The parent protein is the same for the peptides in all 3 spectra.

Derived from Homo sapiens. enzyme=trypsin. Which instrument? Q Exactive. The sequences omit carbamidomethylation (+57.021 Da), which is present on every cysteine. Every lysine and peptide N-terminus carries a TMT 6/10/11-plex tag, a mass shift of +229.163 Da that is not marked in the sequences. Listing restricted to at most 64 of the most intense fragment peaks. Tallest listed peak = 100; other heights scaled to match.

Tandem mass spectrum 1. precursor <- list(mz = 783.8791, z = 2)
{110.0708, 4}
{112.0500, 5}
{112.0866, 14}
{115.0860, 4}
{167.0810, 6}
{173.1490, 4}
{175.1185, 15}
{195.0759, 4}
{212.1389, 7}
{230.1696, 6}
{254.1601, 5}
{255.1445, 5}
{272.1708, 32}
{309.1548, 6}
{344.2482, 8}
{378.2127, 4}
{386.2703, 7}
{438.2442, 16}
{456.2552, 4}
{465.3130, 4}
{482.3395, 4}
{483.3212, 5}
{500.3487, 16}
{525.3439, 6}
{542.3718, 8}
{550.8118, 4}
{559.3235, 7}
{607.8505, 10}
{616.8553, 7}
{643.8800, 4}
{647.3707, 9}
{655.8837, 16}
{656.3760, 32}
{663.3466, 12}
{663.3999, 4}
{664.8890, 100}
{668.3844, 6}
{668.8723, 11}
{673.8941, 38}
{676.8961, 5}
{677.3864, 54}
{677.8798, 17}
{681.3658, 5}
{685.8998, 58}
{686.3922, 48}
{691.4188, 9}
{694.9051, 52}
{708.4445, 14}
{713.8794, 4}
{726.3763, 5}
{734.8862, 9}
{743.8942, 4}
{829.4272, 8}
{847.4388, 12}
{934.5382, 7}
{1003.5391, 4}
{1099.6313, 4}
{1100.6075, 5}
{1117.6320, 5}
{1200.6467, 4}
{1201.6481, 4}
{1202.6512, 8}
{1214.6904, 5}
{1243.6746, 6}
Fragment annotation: y1 +R (175.1185), y2 +P (272.1708), b1 +R (386.2703), b2 +R (542.3718), y2-H2O (254.1601), y2-NH3 (255.1445), y4-H3PO4 (438.2442), y6-H3PO4 (663.3466), b2-NH3 (525.3439), b4-H3PO4 (708.4445), precursor-H3PO4^2+ (734.8862), immonium R-NH3 (112.0866), tag ion (230.1696)
Best match: RRPS[Phospho]PQPS[Phospho]PR
How sure: 99%
Alternative assignments: nothing close

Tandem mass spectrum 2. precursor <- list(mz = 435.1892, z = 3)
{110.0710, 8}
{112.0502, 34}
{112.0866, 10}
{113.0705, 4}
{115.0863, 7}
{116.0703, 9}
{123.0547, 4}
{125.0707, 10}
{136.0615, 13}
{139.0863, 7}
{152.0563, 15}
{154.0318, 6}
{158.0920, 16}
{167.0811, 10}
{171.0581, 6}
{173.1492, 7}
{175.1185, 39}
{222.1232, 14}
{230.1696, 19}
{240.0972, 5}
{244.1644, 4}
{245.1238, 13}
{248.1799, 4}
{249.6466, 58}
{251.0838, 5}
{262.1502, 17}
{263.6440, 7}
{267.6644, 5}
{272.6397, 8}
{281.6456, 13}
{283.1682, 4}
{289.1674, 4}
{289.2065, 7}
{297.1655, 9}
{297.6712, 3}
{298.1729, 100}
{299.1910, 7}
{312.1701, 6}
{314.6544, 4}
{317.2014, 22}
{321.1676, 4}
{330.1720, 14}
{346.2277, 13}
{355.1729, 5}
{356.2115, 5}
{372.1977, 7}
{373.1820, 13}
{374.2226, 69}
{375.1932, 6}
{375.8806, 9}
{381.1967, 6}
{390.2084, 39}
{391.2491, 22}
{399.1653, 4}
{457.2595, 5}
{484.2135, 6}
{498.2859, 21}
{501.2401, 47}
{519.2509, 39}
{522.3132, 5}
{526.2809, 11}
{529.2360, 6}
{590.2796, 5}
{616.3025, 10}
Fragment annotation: y1 +R (175.1185), y2 +S (262.1502), y3 +Q (390.2084), y4 +E (519.2509), y5 +P (616.3025), b1 +S (317.2014), b2 +G (374.2226), y1-NH3 (158.0920), y2-NH3 (245.1238), y3-H2O (372.1977), y3-NH3 (373.1820), y4-H2O (501.2401), b2-H2O (356.2115), b3-CH4SO (457.2595), b4-H3PO4 (590.2796), a1 (289.2065), a2 (346.2277), immonium R-NH3 (112.0866), tag ion (230.1696)
Best match: SGM[Oxidation]S[Phospho]PEQSR
How sure: 99%
Alternative assignments: nothing close

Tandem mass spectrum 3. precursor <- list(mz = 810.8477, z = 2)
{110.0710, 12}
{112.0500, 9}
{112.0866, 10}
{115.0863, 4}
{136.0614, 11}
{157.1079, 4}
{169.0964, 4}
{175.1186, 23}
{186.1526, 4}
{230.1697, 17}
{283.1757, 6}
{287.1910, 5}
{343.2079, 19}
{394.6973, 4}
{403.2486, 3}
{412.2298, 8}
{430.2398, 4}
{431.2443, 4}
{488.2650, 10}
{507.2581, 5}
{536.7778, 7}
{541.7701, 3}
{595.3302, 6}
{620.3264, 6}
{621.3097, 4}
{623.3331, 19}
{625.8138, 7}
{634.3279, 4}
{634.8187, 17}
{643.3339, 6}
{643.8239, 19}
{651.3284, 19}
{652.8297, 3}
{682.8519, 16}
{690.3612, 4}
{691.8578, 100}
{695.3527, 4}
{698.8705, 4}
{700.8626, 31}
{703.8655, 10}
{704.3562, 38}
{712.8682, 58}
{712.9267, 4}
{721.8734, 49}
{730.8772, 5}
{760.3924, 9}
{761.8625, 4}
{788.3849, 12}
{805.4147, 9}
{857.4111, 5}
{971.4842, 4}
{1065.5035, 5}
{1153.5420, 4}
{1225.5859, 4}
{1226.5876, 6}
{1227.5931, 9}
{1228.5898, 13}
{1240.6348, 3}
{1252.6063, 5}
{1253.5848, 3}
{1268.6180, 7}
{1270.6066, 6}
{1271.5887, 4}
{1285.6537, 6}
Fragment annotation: y1 +R (175.1186), y3 +PA (343.2079), b1 +G (287.1910), b3 +GS (431.2443), b4 +G (488.2650), b5 +Y (651.3284), b6 +H (788.3849), b6^2+ (394.6973), y1-H2O (157.1079), y4-H3PO4 (412.2298), b7-H3PO4 (857.4111), b8-H3PO4^2+ (507.2581), a3 (403.2486), a5 (623.3331), a6 (760.3924), precursor-H3PO4^2+ (761.8625), immonium H (110.0710), immonium R-NH3 (112.0866), tag ion (230.1697)
Best match: GGSGYHS[Phospho]RS[Phospho]PAR
How sure: 99%
Alternative assignments: nothing close

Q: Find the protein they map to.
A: Serine/arginine repetitive matrix protein 2 (SRRM2, Q9UQ35).